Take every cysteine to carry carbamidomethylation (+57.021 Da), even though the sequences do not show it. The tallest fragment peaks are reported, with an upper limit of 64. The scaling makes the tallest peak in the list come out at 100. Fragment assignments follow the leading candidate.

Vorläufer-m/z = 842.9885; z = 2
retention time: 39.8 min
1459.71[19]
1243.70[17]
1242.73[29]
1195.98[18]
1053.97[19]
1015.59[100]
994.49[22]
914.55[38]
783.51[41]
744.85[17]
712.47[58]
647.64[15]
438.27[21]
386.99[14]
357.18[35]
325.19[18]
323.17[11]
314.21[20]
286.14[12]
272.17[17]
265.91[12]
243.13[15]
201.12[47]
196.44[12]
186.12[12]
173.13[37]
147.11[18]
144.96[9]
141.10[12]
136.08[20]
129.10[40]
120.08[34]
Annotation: y1 +K = 147.11, y6 = 712.47, y7 +A = 783.51, y8 +M = 914.55, y9 +T = 1015.59, y11 +NI = 1242.73, b2 +TV = 201.12, b3 +L = 314.21, y1-H2O = 129.10, a2 = 173.13, LE internal = 243.13, PVQ internal = 325.19, LEN internal = 357.18, PVQL internal = 438.27
Top hit: TVLENITMAPVQLKK
Confidence in the match: confident, 99%
Formula: C75H133N19O22S
Theoretical neutral mass: 1683.9593 Da
Explained intensity: 64%
Protein's organism: Anaerostipes caccae
Residues whose order the peaks leave open: T1-V2, N5-I6, P10-K14

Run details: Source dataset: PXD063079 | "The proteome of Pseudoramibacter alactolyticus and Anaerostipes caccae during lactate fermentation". The study's record names Anaerostipes caccae and Pseudoramibacter alactolyticus. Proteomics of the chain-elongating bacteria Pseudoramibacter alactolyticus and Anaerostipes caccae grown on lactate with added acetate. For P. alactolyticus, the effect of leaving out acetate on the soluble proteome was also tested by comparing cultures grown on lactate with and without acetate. Digest: trypsin. Which instrument and fragmentation? Q Exactive and HCD.